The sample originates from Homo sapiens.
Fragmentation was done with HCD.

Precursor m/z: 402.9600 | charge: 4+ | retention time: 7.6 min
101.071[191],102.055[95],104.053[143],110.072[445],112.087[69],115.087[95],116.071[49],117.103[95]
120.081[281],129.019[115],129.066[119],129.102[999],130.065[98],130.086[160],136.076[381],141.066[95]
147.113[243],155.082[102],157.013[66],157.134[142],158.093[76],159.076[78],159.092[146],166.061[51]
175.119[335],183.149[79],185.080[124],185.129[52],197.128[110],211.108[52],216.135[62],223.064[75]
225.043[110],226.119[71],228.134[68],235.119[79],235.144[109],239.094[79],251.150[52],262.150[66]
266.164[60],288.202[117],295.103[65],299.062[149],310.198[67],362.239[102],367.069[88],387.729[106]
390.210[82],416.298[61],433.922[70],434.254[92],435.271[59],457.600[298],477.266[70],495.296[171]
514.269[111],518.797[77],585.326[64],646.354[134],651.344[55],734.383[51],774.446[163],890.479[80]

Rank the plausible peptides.
VQADAPHGVAWDSKK [99%]

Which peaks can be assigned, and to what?
101.071: imm. Q
110.072: imm. H
129.102: y1-H2O
130.086: y1-NH3
147.113: y1
159.092: imm. W
211.108: b2-NH3
228.134: b2
362.239: y3
477.266: y4
514.269: y9^2
734.383: y6
890.479: y8